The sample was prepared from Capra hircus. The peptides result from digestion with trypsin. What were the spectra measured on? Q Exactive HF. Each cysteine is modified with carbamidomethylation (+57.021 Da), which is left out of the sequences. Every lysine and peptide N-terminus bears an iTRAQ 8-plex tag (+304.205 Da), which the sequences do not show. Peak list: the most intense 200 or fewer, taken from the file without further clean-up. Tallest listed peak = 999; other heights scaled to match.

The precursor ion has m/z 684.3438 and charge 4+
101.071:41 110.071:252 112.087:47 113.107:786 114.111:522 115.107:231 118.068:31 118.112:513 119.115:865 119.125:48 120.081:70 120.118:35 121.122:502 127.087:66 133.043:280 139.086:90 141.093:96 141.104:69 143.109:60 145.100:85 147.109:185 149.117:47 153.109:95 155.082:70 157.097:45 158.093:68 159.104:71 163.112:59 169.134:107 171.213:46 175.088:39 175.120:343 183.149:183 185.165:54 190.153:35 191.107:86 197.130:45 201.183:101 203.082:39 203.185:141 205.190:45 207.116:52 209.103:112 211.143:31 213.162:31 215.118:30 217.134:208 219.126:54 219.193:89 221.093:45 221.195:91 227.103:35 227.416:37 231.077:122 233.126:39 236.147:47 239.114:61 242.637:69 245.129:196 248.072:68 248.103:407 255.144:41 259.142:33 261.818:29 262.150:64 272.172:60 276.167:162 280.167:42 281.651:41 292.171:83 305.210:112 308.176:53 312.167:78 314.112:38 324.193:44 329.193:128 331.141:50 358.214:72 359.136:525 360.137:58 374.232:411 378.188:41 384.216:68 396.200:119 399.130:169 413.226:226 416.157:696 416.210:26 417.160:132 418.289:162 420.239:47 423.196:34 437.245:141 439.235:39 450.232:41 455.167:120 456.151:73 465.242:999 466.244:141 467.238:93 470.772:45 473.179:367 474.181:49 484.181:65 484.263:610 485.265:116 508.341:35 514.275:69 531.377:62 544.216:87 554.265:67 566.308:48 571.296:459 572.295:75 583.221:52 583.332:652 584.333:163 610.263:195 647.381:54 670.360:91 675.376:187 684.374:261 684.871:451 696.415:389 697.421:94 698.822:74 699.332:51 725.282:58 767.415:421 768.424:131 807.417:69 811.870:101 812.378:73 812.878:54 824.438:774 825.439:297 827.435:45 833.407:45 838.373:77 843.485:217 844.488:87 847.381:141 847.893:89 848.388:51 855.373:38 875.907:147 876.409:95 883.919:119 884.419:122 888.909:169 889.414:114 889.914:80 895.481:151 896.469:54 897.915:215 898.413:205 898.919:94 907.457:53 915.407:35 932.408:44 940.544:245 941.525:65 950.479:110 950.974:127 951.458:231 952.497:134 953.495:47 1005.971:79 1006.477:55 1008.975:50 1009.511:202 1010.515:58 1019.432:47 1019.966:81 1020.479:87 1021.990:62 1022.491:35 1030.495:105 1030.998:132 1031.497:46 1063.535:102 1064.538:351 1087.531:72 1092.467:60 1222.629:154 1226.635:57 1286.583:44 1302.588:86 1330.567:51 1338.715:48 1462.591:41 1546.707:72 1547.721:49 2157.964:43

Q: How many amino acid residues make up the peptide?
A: Number of residues: 21.

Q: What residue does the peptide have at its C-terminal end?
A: Residue: arginine (R).

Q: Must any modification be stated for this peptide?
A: Nope.

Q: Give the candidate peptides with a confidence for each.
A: CPLCSCSARPEATPFLVAHTR (prob. 99%)

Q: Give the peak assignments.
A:
imm(H): 110.071
imm(R-NH3): 112.087
reporter ion: 113.107
reporter ion: 114.111
reporter ion: 115.107
reporter ion: 118.112
reporter ion: 119.115
reporter ion: 120.118
reporter ion: 121.122
imm(C(cam)): 133.043
y1-NH3: 158.093
y1: 175.120
y3^2: 207.116
y4^2: 242.637
y2-NH3: 259.142
y2: 276.167
y5^2: 292.171
int. PFL: 358.214
y3-NH3: 396.200
y3: 413.226
a1: 437.245
b1: 465.242
b1 isotope: 466.244
y4-NH3: 467.238
y8^2: 470.772
y4: 484.263
y4 isotope: 485.265
y5-NH3: 566.308
y5: 583.332
y5 isotope: 584.333
a3: 647.381
b3: 675.376
y6: 696.415
y6 isotope: 697.421
b9^2: 698.822
b11^2: 811.870
b11^2 isotope: 812.378
b11^2 2nd isotope: 812.878
y7: 843.485
y7 isotope: 844.488
b12^2: 847.381
b13-H2O^2: 888.909
b13-H2O^2 isotope: 889.414
b13-H2O^2 2nd isotope: 889.914
b13^2: 897.915
b13^2 isotope: 898.413
b13^2 2nd isotope: 898.919
y8: 940.544
y17^2: 950.479
y17^2 isotope: 950.974
b15^2: 1019.966
y18-NH3^2: 1021.990
y18-NH3^2 isotope: 1022.491
y18^2: 1030.495
y18^2 isotope: 1030.998
y18^2 2nd isotope: 1031.497
y12: 1338.715